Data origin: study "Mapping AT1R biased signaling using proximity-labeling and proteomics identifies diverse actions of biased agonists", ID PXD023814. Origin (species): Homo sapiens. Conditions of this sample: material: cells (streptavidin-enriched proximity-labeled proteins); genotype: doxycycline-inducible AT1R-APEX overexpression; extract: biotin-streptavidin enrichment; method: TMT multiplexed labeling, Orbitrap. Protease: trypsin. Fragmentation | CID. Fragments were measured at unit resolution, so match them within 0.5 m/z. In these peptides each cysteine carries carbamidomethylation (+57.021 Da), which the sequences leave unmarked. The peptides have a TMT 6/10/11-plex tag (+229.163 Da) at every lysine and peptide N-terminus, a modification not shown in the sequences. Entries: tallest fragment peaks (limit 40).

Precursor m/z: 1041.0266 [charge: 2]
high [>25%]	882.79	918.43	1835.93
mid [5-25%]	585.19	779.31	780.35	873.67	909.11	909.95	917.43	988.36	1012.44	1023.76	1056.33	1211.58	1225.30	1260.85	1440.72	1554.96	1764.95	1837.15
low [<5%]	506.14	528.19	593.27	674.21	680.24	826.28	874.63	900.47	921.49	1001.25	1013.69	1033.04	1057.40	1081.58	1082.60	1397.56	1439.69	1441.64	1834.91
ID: YLSSVSSQETQGGPLAPM 0.90
Formula: C87[13C]4H146N21[15N]O31S
Share of listed intensity explained: 12%
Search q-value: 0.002
Species: Homo sapiens
Specificity: one end was not made by the enzyme
Order not shown by the fragments: Y1-L2, S6-Q8, E9-Q11, P14-A16, P17-M18
Peak labels: 506.14 [b2]; 528.19 [y5]; 585.19 [y6]; 593.27 [b3]; 680.24 [b4]; 779.31 [b5]; 780.35 [b5 iso1]; 1081.58 [b8]; 1082.60 [b8 iso1]; 1439.69 [b11]; 1834.91 [b16]